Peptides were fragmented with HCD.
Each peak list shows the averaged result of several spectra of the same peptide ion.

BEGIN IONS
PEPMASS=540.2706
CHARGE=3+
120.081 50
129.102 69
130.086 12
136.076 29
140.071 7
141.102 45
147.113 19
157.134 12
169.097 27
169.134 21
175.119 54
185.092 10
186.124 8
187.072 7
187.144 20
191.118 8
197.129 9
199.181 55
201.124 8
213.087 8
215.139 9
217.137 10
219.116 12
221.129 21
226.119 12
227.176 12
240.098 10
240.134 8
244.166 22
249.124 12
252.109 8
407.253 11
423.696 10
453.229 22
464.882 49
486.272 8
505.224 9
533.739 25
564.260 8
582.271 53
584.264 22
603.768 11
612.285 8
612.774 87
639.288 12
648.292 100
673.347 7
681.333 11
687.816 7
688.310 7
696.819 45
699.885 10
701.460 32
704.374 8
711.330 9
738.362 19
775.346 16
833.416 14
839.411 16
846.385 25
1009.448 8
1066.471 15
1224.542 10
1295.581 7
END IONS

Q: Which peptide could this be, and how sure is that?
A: LIPAGTGYAYH[+57.0215]QDR
Estimated confidence: 85%
Lower-ranked matches: LIPAGTGYAYHQD[+57.0215]R (confidence 15%)

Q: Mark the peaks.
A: 136.076: immonium Y; 141.102: int. PA-CO; 169.097: int. PA; 175.119: y1; 199.181: a2; 226.119: int. PAG; 227.176: b2; 423.696: y6^2+; 464.882: y12^3+; 505.224: y7^2+; 533.739: y8^2+; 584.264: y9^2+; 603.768: y10-H2O^2+; 612.285: y4; 612.774: y10^2+; 639.288: y11-H2O^2+; 648.292: y11^2+; 687.816: y12-H2O^2+; 688.310: y12-NH3^2+; 696.819: y12^2+; 775.346: y5; 846.385: y6; 1009.448: y7; 1066.471: y8; 1224.542: y10; 1295.581: y11